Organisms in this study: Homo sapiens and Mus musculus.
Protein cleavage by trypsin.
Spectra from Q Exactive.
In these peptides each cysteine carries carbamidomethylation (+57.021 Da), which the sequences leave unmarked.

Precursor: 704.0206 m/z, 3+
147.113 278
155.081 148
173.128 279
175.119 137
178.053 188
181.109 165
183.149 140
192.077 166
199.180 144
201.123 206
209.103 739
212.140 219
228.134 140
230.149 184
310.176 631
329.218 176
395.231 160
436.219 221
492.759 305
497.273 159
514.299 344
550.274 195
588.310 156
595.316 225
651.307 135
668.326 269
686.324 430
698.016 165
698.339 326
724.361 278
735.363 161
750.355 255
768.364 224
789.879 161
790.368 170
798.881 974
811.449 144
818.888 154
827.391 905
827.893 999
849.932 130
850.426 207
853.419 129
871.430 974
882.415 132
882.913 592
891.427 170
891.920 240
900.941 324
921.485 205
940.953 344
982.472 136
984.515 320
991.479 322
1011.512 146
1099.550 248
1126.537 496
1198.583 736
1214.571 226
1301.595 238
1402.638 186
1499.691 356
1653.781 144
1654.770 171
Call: KTVQGPPTSDDIFEREYK 99%
Mods: none; Formula: C93H144N24O32; Precursor error: +1.0 ppm; Intensity explained: 73%; Bonds covered: 16 of 17; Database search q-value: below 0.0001; Protein: Ornithine aminotransferase, mitochondrial (OAT, P04181); Residues: 32-49; Organism: Homo sapiens; Precursor neutral mass: 2109.040 Da; Residues whose order the peaks leave open: R15-E16
Peak assignments:
147.113 278 y1
155.081 148 int(GP)
173.128 279 int(TV-CO)
175.119 137 unassigned
178.053 188 unassigned
181.109 165 unassigned
183.149 140 unassigned
192.077 166 unassigned
199.180 144 unassigned
201.123 206 int(TV)
209.103 739 unassigned
212.140 219 b2-H2O
228.134 140 int(VQ)
230.149 184 b2
310.176 631 y2
329.218 176 b3
395.231 160 unassigned
436.219 221 y6²⁺
492.759 305 y7²⁺
497.273 159 b5-NH3
514.299 344 b5
550.274 195 y8²⁺
588.310 156 unassigned
595.316 225 y4
651.307 135 y10²⁺
668.326 269 unassigned
686.324 430 unassigned
698.016 165 precursor-H2O³⁺
698.339 326 precursor-NH3³⁺
724.361 278 y5
735.363 161 unassigned
750.355 255 y12²⁺
768.364 224 unassigned
789.879 161 y13-H2O²⁺
790.368 170 y13-NH3²⁺
798.881 974 y13²⁺
811.449 144 unassigned
818.888 154 unassigned
827.391 905 y14²⁺
827.893 999 y14²⁺ M+1
849.932 130 unassigned
850.426 207 unassigned
853.419 129 y6-H2O
871.430 974 y6
882.415 132 y15-H2O²⁺
882.913 592 y15-NH3²⁺
891.427 170 y15²⁺
891.920 240 unassigned
900.941 324 b16²⁺
921.485 205 unassigned
940.953 344 y16²⁺
982.472 136 b17²⁺
984.515 320 y7
991.479 322 y17²⁺
1011.512 146 b10
1099.550 248 y8
1126.537 496 b11
1198.583 736 unassigned
1214.571 226 y9
1301.595 238 y10
1402.638 186 y11
1499.691 356 y12
1653.781 144 y14
1654.770 171 unassigned